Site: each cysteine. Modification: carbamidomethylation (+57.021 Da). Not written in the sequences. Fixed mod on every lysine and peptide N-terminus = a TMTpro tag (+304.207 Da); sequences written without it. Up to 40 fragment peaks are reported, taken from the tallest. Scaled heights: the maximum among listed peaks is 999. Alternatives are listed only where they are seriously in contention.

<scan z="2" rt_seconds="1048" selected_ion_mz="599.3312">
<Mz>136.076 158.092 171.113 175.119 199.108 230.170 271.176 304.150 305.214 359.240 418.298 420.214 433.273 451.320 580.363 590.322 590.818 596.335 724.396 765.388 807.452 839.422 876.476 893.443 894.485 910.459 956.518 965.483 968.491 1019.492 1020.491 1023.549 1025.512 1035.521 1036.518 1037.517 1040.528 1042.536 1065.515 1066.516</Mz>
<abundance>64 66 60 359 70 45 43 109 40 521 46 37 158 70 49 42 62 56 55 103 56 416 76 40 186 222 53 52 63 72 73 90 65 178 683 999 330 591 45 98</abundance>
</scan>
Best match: QYQDAIR (prob. 0.99)
Molecular formula: C46[13C]7H85N13[15N]2O16
Monoisotopic mass: 1196.6474 Da
Backbone bonds with an ion: 6 of 6
Peaks accounted for: 136.076 -> Imm-Y | 158.092 -> y1-NH3 | 175.119 -> y1 | 271.176 -> y2-NH3 | 305.214 -> intact tag | 359.240 -> y3 | 433.273 -> b1 | 590.322 -> precursor-H2O^2 | 590.818 -> precursor-NH3^2 | 596.335 -> b2 | 724.396 -> b3 | 765.388 -> y6 | 839.422 -> b4 | 910.459 -> b5 | 1023.549 -> b6

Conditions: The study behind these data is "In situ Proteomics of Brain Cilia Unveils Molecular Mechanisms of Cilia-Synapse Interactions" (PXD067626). The biological source of the sample is Mus musculus. The peptides come from proteins digested with trypsin. Tandem mass spectra were obtained by HCD.